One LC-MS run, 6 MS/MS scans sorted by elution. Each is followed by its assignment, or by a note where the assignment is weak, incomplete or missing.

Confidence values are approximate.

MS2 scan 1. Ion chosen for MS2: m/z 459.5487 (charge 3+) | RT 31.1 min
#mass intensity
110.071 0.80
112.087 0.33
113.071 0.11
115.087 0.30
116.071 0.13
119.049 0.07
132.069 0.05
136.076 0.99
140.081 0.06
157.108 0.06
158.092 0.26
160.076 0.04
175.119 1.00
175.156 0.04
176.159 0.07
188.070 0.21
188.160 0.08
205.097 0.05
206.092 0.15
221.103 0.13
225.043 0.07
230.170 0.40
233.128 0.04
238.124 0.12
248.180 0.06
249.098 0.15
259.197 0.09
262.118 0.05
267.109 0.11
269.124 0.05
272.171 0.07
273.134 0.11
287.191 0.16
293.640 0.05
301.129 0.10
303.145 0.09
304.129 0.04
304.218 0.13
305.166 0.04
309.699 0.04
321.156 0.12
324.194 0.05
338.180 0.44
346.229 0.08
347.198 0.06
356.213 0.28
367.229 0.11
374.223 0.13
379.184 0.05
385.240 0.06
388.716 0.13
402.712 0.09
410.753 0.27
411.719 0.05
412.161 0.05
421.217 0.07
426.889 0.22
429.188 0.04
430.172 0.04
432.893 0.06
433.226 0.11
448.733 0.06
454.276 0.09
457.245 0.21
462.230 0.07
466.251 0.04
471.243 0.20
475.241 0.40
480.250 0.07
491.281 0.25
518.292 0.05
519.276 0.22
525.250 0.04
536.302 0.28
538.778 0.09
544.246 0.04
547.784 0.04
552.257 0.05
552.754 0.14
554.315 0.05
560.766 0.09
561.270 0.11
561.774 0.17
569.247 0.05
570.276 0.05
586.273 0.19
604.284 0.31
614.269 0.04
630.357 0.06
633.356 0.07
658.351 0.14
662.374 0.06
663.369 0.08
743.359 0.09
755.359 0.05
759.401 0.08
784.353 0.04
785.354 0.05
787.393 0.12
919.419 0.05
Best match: (+229.16)-GS(+79.97)YREHYR
ID confidence: high
Formula: C54[13C]4H87N17[15N]O19P; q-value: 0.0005; Order taken from the database: Y3-R4
Annotation:
* 175.119 = y1
* 136.076 = immonium Y
* 110.071 = immonium H
* 338.180 = y2
* 475.241 = y3
* 230.170 = cleaved tag
* 112.087 = immonium R-17
* 604.284 = y4
* 356.213 = b2-98
* 158.092 = y1-17
* 426.889 = parent-98^3
* 519.276 = b3-98
* 471.243 = b6-98^2
* 586.273 = y4-18
* 287.191 = b1
* 249.098 = EH-18 internal
* 321.156 = y2-17
* 238.124 = y3^2
* 267.109 = EH internal
* 273.134 = HY-28 internal
* 301.129 = HY internal
* 743.359 = y5-17
* 402.712 = b5-98^2
* 259.197 = a1
* 462.230 = y6^2
* 157.108 = y1-18
* 412.161 = EHY-18 internal
* 293.640 = y4-18^2
* 430.172 = EHY internal

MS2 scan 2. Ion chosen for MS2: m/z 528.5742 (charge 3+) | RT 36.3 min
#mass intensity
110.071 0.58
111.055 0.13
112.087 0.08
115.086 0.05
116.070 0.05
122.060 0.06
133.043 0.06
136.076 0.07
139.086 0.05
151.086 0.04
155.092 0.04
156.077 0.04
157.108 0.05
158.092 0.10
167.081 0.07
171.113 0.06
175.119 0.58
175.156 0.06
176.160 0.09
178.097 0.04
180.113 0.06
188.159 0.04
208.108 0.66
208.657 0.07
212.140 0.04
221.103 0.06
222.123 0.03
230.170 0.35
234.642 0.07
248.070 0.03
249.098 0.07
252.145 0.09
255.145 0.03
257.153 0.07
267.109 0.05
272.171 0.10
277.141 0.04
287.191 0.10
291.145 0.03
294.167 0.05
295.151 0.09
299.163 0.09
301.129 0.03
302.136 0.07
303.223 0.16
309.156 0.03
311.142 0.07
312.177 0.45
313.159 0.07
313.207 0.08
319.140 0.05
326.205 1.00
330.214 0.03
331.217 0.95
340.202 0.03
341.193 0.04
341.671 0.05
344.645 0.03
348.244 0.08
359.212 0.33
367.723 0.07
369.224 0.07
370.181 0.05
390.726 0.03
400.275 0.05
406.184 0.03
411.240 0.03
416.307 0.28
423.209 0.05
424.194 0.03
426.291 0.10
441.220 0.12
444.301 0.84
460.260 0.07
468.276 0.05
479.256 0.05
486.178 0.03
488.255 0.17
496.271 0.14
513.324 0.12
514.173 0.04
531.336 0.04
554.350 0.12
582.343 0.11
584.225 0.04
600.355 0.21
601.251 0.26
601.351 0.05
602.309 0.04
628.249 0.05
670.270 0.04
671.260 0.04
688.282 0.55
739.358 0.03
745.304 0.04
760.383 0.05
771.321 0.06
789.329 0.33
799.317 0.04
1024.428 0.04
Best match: (+229.16)-TISS(+79.97)PTSC(+57.02)EHR
ID confidence: fairly high
Close rivals: (+229.16)-TIS(+79.97)SPTSC(+57.02)EHR (very low)
The peaks do not settle the modification site.
Formula: C58[13C]4H104N18[15N]O25PS; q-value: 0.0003; Order taken from the database: S4-P5
Annotation (first sequence):
* 331.217 = b1
* 444.301 = b2
* 175.119 = y1
* 110.071 = immonium H
* 688.282 = y5
* 312.177 = y2
* 230.170 = cleaved tag
* 789.329 = y6
* 416.307 = a2
* 601.251 = y4
* 600.355 = b4-98
* 303.223 = a1
* 441.220 = y3
* 513.324 = b3-18
* 158.092 = y1-17
* 426.291 = b2-18
* 295.151 = y2-17
* 112.087 = immonium R-17
* 249.098 = EH-18 internal
* 133.043 = immonium C(cam)
* 771.321 = y6-18
* 157.108 = y1-18
* 267.109 = EH internal
* 294.167 = y2-18
* 423.209 = y3-18
* 584.225 = y4-17
* 670.270 = y5-18
* 531.336 = b3
* 514.173 = SC(+57.02)EH internal
* 671.260 = y5-17
* 301.129 = y4^2
* 344.645 = y5^2
* 424.194 = y3-17
* 248.070 = SC(+57.02) internal

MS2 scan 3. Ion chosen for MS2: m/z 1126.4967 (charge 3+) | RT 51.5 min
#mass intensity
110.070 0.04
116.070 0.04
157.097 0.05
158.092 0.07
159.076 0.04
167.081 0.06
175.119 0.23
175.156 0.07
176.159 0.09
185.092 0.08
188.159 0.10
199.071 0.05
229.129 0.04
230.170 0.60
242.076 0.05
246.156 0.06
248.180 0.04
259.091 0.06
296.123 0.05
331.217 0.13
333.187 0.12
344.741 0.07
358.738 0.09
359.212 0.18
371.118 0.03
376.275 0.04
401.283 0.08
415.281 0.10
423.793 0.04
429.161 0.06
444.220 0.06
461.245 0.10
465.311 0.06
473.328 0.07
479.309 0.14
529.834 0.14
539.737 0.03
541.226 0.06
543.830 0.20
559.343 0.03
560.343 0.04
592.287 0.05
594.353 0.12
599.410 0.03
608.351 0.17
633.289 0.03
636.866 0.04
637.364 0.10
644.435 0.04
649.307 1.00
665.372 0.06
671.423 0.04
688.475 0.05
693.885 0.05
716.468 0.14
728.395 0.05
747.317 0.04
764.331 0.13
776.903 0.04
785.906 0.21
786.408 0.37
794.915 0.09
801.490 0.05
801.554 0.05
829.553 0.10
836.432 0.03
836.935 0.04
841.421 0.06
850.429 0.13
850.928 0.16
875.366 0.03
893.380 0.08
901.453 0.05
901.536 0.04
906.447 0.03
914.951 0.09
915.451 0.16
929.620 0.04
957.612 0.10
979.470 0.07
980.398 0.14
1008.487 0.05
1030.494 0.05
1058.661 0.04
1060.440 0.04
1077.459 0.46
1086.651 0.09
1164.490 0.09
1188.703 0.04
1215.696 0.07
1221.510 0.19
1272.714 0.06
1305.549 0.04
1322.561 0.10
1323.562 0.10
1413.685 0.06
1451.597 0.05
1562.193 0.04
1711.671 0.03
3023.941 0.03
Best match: (+229.16)-EK(+229.16)LQEEGGGS(+79.97)DEEETGSPSEDGMQSAR
ID confidence: high
Formula: C126[13C]8H216N35[15N]2O60PS; Order taken from the database: S10-E13
Annotation:
* 649.307 = y6
* 230.170 = cleaved tag
* 1077.459 = y10
* 786.408 = b11-98^2 iso1
* 175.119 = y1
* 785.906 = b11-98^2
* 543.830 = b5^2
* 1221.510 = y12
* 359.212 = b1
* 608.351 = b6^2
* 915.451 = b13-98^2 iso1
* 850.928 = b12-98^2 iso1
* 479.309 = b4^2
* 980.398 = y9
* 716.468 = b2
* 331.217 = a1
* 850.429 = b12-98^2
* 764.331 = y7
* 333.187 = y3
* 957.612 = b4
* 415.281 = b3^2
* 1323.562 = y13 iso1
* 1322.561 = y13
* 829.553 = b3
* 461.245 = y4
* 1086.651 = b5
* 358.738 = b2^2
* 914.951 = b13-98^2
* 1164.490 = y11
* 185.092 = SP internal
* 893.380 = y8
* 158.092 = y1-17
* 1215.696 = b6
* 979.470 = b14-98^2
* 167.081 = SP-18 internal
* 665.372 = b8^2
* 1272.714 = b7
* 259.091 = EE internal
* 246.156 = y2
* 444.220 = y4-17
* 429.161 = PSED internal
* 728.395 = b10-98^2
* 1451.597 = y14
* 157.097 = SP-28 internal
* 688.475 = a2
* 693.885 = b9^2
* 801.554 = a3
* 592.287 = y5
* 1060.440 = y10-17
* 229.129 = y2-17
* 159.076 = TG internal
* 636.866 = b7^2
* 929.620 = a4
* 1058.661 = a5
* 599.410 = K(+229.16)LQ internal
* 875.366 = y8-18

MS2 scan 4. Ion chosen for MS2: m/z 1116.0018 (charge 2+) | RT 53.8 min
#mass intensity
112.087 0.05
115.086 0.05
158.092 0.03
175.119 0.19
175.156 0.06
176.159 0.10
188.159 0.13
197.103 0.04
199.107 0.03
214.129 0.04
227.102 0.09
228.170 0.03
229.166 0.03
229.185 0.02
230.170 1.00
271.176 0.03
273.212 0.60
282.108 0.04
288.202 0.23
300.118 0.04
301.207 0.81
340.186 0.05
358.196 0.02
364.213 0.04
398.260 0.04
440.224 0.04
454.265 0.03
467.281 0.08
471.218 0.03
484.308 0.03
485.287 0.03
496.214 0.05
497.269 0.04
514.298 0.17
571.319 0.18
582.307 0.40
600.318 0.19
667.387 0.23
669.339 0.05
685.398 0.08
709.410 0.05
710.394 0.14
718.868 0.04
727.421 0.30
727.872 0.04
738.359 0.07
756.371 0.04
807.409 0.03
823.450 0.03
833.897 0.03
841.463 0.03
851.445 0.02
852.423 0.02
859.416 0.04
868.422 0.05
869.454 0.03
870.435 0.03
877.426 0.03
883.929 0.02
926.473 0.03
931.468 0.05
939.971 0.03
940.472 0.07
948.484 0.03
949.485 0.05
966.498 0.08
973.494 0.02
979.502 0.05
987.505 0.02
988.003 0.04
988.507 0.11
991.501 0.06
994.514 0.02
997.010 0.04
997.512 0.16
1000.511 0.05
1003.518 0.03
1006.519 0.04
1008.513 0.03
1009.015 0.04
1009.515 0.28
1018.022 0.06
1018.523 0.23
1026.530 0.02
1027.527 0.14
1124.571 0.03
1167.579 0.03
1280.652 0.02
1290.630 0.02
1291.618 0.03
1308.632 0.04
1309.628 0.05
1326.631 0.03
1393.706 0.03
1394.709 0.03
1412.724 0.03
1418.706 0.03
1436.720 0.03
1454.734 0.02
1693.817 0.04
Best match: (+229.16)-APSDS(+79.97)SLGT(+79.97)PSDGRPELR
ID confidence: low
Close rivals: (+229.16)-APSDSS(+79.97)LGT(+79.97)PSDGRPELR (very low); (+229.16)-APSDS(+79.97)SLGTPS(+79.97)DGRPELR (very low)
The peaks do not settle the modification site.
Annotation (first sequence):
* 230.170 = cleaved tag
* 301.207 = b1
* 273.212 = a1
* 582.307 = b4-18
* 727.421 = y6
* 288.202 = y2
* 600.318 = b4
* 175.119 = y1
* 514.298 = y4
* 710.394 = y6-17
* 227.102 = PE internal
* 467.281 = b3-18
* 709.410 = y6-18
* 340.186 = PEL internal
* 669.339 = b5-98
* 112.087 = immonium R-17
* 440.224 = GRPE internal
* 398.260 = b2
* 756.371 = b6-98
* 282.108 = PSD-18 internal
* 497.269 = y4-17
* 300.118 = PSD internal
* 214.129 = GR internal
* 869.454 = b7-98
* 926.473 = b8-98
* 1008.513 = y9-18
* 158.092 = y1-17
* 271.176 = y2-17
* 485.287 = b3
* 199.107 = PE-28 internal
* 1026.530 = y9

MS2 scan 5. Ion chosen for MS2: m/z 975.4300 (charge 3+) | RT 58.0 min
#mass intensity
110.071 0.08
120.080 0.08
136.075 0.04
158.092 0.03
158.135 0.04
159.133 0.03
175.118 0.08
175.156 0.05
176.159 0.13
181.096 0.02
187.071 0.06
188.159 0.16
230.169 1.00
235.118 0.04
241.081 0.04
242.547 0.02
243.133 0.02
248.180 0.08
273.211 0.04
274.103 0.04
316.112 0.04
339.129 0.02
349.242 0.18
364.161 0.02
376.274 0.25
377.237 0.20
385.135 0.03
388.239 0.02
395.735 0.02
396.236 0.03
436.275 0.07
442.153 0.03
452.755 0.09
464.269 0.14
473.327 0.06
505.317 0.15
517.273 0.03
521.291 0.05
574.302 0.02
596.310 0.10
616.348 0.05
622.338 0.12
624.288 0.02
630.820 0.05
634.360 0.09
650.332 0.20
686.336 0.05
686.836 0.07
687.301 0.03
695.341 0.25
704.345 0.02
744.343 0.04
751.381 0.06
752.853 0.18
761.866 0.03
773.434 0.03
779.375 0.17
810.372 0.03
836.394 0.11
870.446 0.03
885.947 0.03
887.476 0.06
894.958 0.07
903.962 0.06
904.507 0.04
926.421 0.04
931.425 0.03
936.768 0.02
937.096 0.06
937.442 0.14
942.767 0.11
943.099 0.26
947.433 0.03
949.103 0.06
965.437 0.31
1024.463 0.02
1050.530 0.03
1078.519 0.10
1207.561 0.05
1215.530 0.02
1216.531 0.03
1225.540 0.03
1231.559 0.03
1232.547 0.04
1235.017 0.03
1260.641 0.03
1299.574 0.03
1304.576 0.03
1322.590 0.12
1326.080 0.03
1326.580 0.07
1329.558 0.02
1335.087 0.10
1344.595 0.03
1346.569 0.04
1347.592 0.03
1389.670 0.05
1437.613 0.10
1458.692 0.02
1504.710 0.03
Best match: (+229.16)-FSGEEGEIEDDES(+79.97)GTENREEK(+229.16)
ID confidence: fairly high
Formula: C111[13C]8H185N28[15N]2O53P; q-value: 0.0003; Order taken from the database: E12-S13, G14-T15
Annotation:
* 230.169 = cleaved tag
* 965.437 = b7
* 943.099 = parent-98^3 iso1
* 376.274 = y1
* 695.341 = y10-98^2
* 377.237 = b1
* 650.332 = b4
* 349.242 = a1
* 752.853 = y11-98^2
* 779.375 = b5
* 505.317 = y2
* 464.269 = b2
* 937.442 = a7
* 622.338 = a4
* 1322.590 = b10
* 836.394 = b6
* 942.767 = parent-98^3
* 596.310 = y8^2
* 1078.519 = b8
* 1437.613 = b11
* 634.360 = y3
* 452.755 = y5^2
* 120.080 = immonium F
* 436.275 = a2
* 751.381 = a5
* 187.071 = GE internal
* 887.476 = y5-17
* 521.291 = b3
* 1207.561 = b9
* 1389.670 = y10-98
* 630.820 = y9-98^2
* 616.348 = y3-18
* 316.112 = GEE internal
* 904.507 = y5
* 274.103 = SGE internal
* 773.434 = y4-17
* 947.433 = b7-18
* 1504.710 = y11-98
* 1260.641 = y9-98
* 1304.576 = b10-18
* 1225.540 = y20-98^2
* 1050.530 = a8
* 810.372 = y12-98^2
* 517.273 = y6^2
* 931.425 = y14-98^2
* 243.133 = EI internal
* 1024.463 = y16-98^2
* 395.735 = y4^2

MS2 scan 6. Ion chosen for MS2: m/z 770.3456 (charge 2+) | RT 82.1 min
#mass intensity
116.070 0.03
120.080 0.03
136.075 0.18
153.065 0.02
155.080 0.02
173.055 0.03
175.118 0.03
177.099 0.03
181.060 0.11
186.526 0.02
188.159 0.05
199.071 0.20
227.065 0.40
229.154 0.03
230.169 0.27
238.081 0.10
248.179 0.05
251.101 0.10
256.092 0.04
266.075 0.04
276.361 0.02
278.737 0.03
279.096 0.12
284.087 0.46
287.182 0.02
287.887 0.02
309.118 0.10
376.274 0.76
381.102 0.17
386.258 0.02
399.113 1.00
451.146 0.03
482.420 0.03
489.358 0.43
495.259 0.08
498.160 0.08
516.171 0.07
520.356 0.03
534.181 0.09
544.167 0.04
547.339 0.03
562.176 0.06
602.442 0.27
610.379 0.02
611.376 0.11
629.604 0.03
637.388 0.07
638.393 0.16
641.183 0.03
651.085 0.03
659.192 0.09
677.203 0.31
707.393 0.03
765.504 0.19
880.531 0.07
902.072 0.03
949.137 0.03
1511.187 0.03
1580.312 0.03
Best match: (+42.01)-S(+79.97)DGDYDYLIK(+229.16)
ID confidence: high
Formula: C63[13C]4H100N12[15N]O26P; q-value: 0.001; Order taken from the database: S1-Y5
Annotation:
* 399.113 = b4-98
* 376.274 = y1
* 284.087 = b3-98
* 489.358 = y2
* 227.065 = b2-98
* 677.203 = b6-98
* 602.442 = y3
* 230.169 = cleaved tag
* 765.504 = y4
* 136.075 = immonium Y
* 279.096 = DY internal
* 251.101 = DY-28 internal
* 880.531 = y5
* 562.176 = b5-98
* 451.146 = DGDY internal
* 173.055 = DG internal

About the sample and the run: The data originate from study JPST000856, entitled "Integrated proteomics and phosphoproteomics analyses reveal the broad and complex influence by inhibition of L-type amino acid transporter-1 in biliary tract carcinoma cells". In terms of species, the sample is from Homo sapiens. The sample: strain: KKU-213; material: biliary tract cancer cells; extract: IMAC phosphopeptide enrichment. Proteolysis was carried out with trypsin. The peptides were measured on Q Exactive.